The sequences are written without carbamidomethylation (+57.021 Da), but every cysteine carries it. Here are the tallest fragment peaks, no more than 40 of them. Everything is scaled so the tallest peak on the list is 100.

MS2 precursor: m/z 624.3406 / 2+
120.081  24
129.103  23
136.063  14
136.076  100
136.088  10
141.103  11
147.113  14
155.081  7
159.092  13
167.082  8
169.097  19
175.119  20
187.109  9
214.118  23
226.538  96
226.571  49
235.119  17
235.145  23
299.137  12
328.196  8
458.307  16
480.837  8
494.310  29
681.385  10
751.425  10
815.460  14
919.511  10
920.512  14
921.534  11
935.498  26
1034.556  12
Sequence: VNVGEYAGLLGR
Certainty: probable
Modified residues: none
Monoisotopic mass: 1246.6670 Da
Backbone bonds with an ion: 4 of 11
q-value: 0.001
Observed mass: 1246.667 Da
Order taken from the database: V1-N2, G4-G8, L9-G11
Fragment annotation: 136.076 -> immonium Y; 935.498 -> y9; 214.118 -> b2; 175.119 -> y1; 458.307 -> y4; 1034.556 -> y10; 328.196 -> y3-17

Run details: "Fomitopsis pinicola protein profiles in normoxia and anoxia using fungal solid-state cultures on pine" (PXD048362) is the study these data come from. Biological source: Fomitopsis pinicola. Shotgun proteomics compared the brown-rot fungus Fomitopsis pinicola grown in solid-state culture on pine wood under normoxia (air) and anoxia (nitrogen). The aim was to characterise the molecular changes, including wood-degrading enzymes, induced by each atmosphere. Digestion: trypsin. What were the spectra measured on? Orbitrap Exploris 480.